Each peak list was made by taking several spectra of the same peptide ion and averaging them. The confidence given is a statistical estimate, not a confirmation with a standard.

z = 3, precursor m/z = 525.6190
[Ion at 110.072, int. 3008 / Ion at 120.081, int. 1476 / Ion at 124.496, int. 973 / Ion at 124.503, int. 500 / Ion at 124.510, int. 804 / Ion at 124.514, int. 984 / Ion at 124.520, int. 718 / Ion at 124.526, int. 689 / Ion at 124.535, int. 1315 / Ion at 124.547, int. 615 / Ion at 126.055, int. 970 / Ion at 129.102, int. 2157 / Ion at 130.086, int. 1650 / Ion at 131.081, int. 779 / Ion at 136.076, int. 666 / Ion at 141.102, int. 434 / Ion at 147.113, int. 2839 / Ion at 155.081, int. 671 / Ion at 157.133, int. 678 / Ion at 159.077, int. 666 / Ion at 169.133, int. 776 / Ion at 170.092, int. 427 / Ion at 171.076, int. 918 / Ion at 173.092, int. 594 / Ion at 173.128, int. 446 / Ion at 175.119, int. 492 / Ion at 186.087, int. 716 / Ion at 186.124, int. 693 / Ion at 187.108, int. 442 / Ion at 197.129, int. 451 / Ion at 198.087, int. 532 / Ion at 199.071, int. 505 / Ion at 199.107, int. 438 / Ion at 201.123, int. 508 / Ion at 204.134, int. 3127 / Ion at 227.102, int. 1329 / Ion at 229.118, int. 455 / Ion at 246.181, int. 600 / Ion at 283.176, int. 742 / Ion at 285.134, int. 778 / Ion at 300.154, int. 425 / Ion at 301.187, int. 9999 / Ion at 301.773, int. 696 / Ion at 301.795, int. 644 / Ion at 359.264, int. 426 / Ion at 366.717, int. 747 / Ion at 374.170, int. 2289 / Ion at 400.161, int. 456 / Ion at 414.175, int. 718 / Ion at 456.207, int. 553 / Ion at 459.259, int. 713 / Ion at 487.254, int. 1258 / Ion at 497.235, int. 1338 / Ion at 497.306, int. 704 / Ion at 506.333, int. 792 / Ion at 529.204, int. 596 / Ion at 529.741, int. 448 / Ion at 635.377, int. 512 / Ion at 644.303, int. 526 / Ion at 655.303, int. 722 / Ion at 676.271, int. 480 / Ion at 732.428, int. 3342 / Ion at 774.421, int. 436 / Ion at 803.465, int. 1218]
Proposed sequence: ASVNAETVAPEFIVK (99%)
Ion assignments: {"147.113": "y1", "246.181": "y2", "359.264": "y3", "506.333": "y4", "635.377": "y5", "732.428": "y6", "366.717": "y6²⁺", "803.465": "y7", "159.077": "b2", "129.102": "y1-H2O", "130.086": "y1-NH3", "655.303": "b7-H2O", "131.081": "a2", "374.170": "internal PEF", "487.254": "internal PEFI", "120.081": "Imm-F"}

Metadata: The sample was taken from Escherichia coli. Fragmentation method: HCD.